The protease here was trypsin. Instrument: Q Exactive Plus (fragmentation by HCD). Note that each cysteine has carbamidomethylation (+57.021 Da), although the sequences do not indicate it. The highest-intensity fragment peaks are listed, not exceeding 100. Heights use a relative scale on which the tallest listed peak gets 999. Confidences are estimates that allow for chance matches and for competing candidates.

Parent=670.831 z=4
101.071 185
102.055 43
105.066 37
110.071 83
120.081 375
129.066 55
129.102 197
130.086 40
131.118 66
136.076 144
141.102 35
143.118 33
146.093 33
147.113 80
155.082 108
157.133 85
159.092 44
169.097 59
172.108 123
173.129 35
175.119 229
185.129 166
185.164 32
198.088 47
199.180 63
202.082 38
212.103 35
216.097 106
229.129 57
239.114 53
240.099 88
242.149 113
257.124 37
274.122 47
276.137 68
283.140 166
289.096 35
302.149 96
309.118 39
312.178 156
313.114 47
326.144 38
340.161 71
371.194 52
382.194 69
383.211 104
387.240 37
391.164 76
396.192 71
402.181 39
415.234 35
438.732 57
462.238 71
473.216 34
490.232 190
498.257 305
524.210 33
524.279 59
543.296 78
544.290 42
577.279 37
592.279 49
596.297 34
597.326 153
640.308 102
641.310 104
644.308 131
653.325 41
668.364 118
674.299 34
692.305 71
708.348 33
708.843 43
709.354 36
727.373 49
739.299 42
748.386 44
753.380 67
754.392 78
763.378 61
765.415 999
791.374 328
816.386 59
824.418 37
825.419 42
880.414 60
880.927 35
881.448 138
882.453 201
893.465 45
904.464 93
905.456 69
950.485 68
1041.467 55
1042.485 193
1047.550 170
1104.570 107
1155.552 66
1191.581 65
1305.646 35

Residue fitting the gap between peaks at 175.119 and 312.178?
Difference 137.059, in line with histidine (H) (residue mass 137.059).

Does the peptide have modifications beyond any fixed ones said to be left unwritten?
Yes, specifically oxidation on M1.

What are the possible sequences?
{"M[Oxidation]KDVPGFLQQSQNSGPGQPAVWHR": "99%"}

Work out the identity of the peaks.
y1 175.119, y2 312.178, y3 498.257, y4 597.326, y5 668.364, y6 765.415, y6^2 383.211, y7 893.465, y8 950.485, y9 1047.550, y9^2 524.279, y10 1104.570, y11^2 596.297, y12 1305.646, y12^2 653.325, b2 276.137, b3 391.164, b4 490.232, b6 644.308, b7 791.374, b7^2 396.192, b8 904.464, b20^2 1042.485, y6-NH3 748.386, y7-NH3^2 438.732, y13-H2O^2 708.348, y13-NH3^2 708.843, y15-NH3^2 816.386, y16-NH3^2 880.414, b7-CH4SO 727.373, a4 462.238, a7 763.378, internal PA-CO 141.102, internal PG 155.082, internal PA 169.097, internal QS-H2O 198.088, internal NS 202.082, internal GPG 212.103, internal QS 216.097, internal QQ-CO 229.129, internal LQ 242.149, internal QQ 257.124, internal PGQ 283.140, internal PGF 302.149, internal GPGQ 340.161, internal PGFL 415.234, internal PGFLQ 543.296, imm Q 101.071, imm H 110.071, imm F 120.081, imm W 159.092

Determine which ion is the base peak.
The peak at m/z 765.415 comes from y6, that is, the last 6 residues (PAVWHR), charge 1+.

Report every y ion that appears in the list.
y1, y2, y3, y4, y5, y6, y7, y8, y9, y10, y11 and y12.

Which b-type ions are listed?
b2, b3, b4, b6, b7, b8 and b20.

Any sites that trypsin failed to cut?
Yes, 1; the enzyme did not cut after K2.